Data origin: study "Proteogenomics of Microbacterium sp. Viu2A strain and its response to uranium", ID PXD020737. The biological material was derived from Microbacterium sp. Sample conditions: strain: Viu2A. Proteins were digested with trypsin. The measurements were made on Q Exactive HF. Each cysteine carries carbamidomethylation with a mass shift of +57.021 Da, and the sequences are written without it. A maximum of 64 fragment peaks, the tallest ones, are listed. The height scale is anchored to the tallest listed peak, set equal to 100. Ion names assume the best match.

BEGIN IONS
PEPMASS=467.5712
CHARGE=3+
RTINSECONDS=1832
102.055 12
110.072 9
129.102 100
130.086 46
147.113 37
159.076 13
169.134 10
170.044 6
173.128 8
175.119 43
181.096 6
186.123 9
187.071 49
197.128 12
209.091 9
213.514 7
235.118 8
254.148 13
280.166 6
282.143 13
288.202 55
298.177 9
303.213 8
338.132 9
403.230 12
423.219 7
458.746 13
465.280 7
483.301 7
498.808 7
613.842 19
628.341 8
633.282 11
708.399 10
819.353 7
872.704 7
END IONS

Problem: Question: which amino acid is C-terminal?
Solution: R, arginine.

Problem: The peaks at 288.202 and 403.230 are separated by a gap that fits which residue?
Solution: Between the peaks lies a gap of 115.028, matching aspartate (D), for which the residue mass is 115.027.

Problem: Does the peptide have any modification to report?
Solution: Nope.

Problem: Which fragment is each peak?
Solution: y_1 (175.119); y_2 (288.202); y_3 (403.230); y_5 (633.282); y_7 (819.353); b_2 (186.123); b_5 (483.301); b_5-H2O (465.280); int. PVT-H2O (280.166); int. PVT (298.177)

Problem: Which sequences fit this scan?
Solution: GKPVTVDADDDIR
Probability: 99%

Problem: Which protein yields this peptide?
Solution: CBS domain-containing protein (NMQ05_15135, A0ACD4B471, Microbacterium maritypicum), residues 76 to 88 (other genes whose proteins hold it: 2).

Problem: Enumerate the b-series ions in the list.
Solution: b2 and b5.